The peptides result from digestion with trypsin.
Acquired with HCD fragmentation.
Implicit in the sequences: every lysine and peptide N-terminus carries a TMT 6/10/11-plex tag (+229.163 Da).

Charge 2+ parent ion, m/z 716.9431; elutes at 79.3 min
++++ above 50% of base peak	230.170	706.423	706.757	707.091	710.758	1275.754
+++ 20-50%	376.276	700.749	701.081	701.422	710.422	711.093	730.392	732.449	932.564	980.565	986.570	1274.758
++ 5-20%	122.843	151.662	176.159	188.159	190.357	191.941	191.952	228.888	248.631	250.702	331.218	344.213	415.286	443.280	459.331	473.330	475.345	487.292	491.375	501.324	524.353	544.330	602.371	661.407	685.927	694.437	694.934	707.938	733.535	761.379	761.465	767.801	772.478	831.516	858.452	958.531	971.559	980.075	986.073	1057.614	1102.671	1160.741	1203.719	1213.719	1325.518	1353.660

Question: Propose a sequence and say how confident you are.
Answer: TGITVAGEVK - secure

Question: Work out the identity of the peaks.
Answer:
whole tag 230.17
b(1) 331.22
y(1) 376.28
a(3) 473.33
y(2) 475.35
b(3) 501.32
b(4) 602.37
y(4) 661.41
precursor-H2O^2 707.94
y(5) 732.45
b(6) 772.48
y(6) 831.52
y(7) 932.56
b(8) 958.53
b(9) 1057.61
y(9) 1102.67

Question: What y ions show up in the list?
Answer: y1, y2, y4, y5, y6, y7 and y9.

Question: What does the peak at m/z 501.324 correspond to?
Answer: The annotation at m/z 501.324 is b(3), which stands for the first 3 residues (TGI), charge 1+.

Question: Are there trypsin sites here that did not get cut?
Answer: None were missed.